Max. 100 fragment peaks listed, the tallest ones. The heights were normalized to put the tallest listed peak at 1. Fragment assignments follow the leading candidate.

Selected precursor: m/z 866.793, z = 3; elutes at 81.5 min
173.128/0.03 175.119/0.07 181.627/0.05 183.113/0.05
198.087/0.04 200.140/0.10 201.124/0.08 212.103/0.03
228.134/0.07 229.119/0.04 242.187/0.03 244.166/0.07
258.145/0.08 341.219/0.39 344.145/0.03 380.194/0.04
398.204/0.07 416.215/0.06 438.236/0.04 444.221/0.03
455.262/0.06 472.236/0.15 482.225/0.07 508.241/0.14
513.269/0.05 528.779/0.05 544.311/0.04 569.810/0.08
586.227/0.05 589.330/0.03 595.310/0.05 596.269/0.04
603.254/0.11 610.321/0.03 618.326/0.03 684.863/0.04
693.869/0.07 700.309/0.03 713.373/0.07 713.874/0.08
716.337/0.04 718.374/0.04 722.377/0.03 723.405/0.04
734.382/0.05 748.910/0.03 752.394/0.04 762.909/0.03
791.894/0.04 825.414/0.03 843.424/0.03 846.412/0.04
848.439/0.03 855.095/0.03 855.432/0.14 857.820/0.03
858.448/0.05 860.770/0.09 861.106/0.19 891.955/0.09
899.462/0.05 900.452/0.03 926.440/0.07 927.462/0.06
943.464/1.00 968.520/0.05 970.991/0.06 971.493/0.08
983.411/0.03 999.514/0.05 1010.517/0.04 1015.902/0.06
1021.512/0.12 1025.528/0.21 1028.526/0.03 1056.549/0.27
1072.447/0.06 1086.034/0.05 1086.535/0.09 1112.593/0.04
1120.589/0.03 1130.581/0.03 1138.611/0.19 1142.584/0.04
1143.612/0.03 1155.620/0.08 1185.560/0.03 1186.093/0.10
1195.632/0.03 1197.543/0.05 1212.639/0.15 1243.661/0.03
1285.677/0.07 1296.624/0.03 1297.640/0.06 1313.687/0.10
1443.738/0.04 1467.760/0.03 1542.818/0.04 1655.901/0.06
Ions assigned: internal SL-CO = 173.128, internal SL-H2O = 183.113, b3-H2O+ = 198.087, internal SL = 201.124, internal PN = 212.103, y4++ = 228.134, internal DL = 229.119, internal LK = 242.187, y2+ = 244.166, internal TGV = 258.145, y3+ = 341.219, b5-H2O+ = 398.204, b5+ = 416.215, y4-NH3+ = 438.236, y4+ = 455.262, y8++ = 472.236, internal PPTAD = 482.225, b11++ = 513.269, y9++ = 528.779, b6+ = 544.311, b12++ = 569.810, internal PPTADL = 595.310, internal PNNYN = 603.254, y5+ = 618.326, b14-H2O++ = 684.863, b14++ = 693.869, internal PNNYNP = 700.309, b15-H2O++ = 713.373, b15-H2O++ isotope = 713.874, b15++ = 722.377, b16-H2O++ = 762.909, y7+ = 846.412, y8-NH3+ = 926.440, y8+ = 943.464, y18-NH3++ = 970.991, y18-NH3++ isotope = 971.493, b11+ = 1025.528, y9+ = 1056.549, b12+ = 1138.611, y10+ = 1155.620, y11+ = 1212.639, b13+ = 1285.677, y12+ = 1313.687, b15+ = 1443.738, b16+ = 1542.818, b17+ = 1655.901
Likeliest peptide: GSASLKPPTADLFTGVLPNNYNPPK
Match probability: 99%
Other possibilities: none
Mods: none; Share of listed intensity explained: 62%; Backbone bonds with an ion: 14 of 24; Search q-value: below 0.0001; Measured neutral mass: 2597.357 Da

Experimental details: Biological source: Cricetulus griseus. Conditions of this sample: strain: CHO-K1GS (non-antibody producing); material: cell pellet; medium: CD FortiCHO with 4 mM L-glutamine; treatment: cycloheximide before harvest; dose: 100 µg/ml for 5 min; time: 96 h (exponential phase). The digestion used trypsin. Peptides were fragmented with HCD and the spectra were recorded on Orbitrap Eclipse.